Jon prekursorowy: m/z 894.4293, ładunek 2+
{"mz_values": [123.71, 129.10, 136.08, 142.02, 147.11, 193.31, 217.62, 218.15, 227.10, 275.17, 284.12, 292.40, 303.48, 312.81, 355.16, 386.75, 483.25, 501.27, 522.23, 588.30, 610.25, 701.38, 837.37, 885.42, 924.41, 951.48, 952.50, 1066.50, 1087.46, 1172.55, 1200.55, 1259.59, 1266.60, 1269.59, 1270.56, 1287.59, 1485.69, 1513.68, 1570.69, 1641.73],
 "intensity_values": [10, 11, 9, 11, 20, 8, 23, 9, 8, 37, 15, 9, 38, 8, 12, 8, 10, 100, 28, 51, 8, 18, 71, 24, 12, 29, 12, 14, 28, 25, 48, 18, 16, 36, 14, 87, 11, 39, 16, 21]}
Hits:
  SRYDSIDSYLSPEGAK [99%]
Calculated monoisotopic mass: 1786.8374 Da
Share of listed intensity explained: 83%
Backbone bonds with an ion: 10 of 15
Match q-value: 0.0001
Source protein: Glutamate--cysteine ligase (Gclc, Q9W3K5)
Organism: Drosophila melanogaster
Explained peaks: y1-H2O 129.10, Y immonium 136.08, y1 147.11, y2 218.15, int. PE 227.10, y3 275.17, int. PEG 284.12, y5-H2O 483.25, y5 501.27, b4 522.23, y6 588.30, y7 701.38, b7 837.37, p-H2O²⁺ 885.42, b8 924.41, y9 951.48, y10 1066.50, b9 1087.46, a10 1172.55, b10 1200.55, a11 1259.59, b11-H2O 1269.59, b11-NH3 1270.56, b11 1287.59, a13 1485.69, b13 1513.68, b14 1570.69, b15 1641.73

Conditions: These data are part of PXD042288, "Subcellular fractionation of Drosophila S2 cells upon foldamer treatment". Organism of origin: Drosophila melanogaster. Peptides were generated by digestion with trypsin. Data were collected with HCD fragmentation on Q Exactive HF.